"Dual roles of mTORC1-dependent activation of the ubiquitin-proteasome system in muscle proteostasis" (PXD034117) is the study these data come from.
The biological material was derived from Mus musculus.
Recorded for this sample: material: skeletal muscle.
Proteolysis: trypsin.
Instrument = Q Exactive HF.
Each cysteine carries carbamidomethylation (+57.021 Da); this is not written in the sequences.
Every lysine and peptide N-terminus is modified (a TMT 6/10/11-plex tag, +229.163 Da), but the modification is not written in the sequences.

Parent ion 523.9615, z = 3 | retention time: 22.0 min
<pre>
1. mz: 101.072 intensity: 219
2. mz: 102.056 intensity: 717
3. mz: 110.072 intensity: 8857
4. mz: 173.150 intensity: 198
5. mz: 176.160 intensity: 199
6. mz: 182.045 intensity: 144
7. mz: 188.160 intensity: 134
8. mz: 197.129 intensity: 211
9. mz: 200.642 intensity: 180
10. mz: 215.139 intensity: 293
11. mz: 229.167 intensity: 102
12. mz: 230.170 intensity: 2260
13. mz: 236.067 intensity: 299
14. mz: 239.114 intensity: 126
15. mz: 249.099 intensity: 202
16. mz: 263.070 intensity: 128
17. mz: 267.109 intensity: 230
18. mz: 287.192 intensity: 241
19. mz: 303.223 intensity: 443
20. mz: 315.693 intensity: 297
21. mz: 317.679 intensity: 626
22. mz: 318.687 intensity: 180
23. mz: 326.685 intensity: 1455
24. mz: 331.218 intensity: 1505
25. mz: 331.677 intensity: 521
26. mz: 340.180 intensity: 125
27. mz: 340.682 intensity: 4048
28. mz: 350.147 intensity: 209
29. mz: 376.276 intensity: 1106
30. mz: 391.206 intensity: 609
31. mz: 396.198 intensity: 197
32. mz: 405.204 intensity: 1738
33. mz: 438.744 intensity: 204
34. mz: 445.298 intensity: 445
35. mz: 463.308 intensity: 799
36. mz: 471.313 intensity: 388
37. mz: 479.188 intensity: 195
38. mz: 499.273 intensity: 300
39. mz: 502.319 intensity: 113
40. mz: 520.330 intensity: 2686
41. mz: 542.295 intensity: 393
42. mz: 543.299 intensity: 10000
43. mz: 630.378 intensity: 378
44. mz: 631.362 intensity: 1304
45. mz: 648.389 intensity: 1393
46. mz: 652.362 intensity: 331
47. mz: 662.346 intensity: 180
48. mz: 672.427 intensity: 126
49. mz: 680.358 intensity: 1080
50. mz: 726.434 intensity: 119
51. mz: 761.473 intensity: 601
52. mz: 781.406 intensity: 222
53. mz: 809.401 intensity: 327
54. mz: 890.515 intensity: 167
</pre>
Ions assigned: [(376.276, "y1 +K"), (463.308, "y2 +S"), (520.330, "y3 +G"), (648.389, "y4 +Q"), (761.473, "y5 +I"), (890.515, "y6 +E"), (331.218, "b1 +T"), (543.299, "b3 +PD"), (680.358, "b4 +H"), (340.682, "b4^2+"), (809.401, "b5 +E"), (405.204, "b5^2+"), (445.298, "y2-H2O"), (502.319, "y3-H2O"), (630.378, "y4-H2O"), (631.362, "y4-NH3"), (315.693, "y4-H2O^2+"), (662.346, "b4-H2O"), (331.677, "b4-H2O^2+"), (396.198, "b5-H2O^2+"), (303.223, "a1"), (652.362, "a4"), (781.406, "a5"), (239.114, "internal HE-CO"), (249.099, "internal HE-H2O"), (267.109, "internal HE"), (350.147, "internal PDH"), (479.188, "internal PDHE"), (101.072, "imm(Q)"), (102.056, "imm(E)"), (110.072, "imm(H)"), (230.170, "tag ion")]
Ranked matches: {"TPDHEIQGSK": "99%"}
Modifications: only the fixed ones | Formula: C62[13C]8H114N16[15N]2O22 | Monoisotopic mass: 1568.8564 Da | Share of listed intensity explained: 87% | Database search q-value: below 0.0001 | Source protein: Myotilin (Myot, Q9JIF9) | Species: Mus musculus | Measured neutral mass: 1568.863 Da